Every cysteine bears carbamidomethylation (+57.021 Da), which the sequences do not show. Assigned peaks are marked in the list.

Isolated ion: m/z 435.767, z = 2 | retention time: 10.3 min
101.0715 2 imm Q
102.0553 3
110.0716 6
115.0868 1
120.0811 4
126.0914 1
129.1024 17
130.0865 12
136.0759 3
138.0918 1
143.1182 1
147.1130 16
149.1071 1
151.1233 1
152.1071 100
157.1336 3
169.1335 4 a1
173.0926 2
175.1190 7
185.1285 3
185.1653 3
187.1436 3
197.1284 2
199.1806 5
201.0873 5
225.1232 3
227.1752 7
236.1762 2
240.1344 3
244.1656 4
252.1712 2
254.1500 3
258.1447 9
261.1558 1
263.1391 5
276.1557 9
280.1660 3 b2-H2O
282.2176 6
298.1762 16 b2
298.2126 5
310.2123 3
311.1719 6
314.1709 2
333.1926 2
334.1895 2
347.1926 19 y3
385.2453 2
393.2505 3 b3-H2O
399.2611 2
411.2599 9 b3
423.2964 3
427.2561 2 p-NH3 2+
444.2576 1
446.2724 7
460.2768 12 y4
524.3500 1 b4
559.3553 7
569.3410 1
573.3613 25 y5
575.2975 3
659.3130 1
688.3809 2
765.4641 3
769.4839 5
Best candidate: K(cr)TLLTQV [high, 85%]
PTMs: crotonylation on K1; Bond coverage: 3 of 6; Source protein: PTS system mannose-specific EIIAB component (manX, P69799); Protein positions: 205-211; Protein's organism: Escherichia coli; Termini: one end was not made by the enzyme; Order not fixed by the main ion series: K1-T2, T5-V7

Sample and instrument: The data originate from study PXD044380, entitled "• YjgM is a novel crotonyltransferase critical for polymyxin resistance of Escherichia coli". Species of origin: Escherichia coli. Conditions of this sample: material: whole-cell protein; genotype: wild type; extract: crotonyl-lysine peptide enrichment. Protein cleavage by trypsin. Instrument and fragmentation method: Q Exactive, HCD.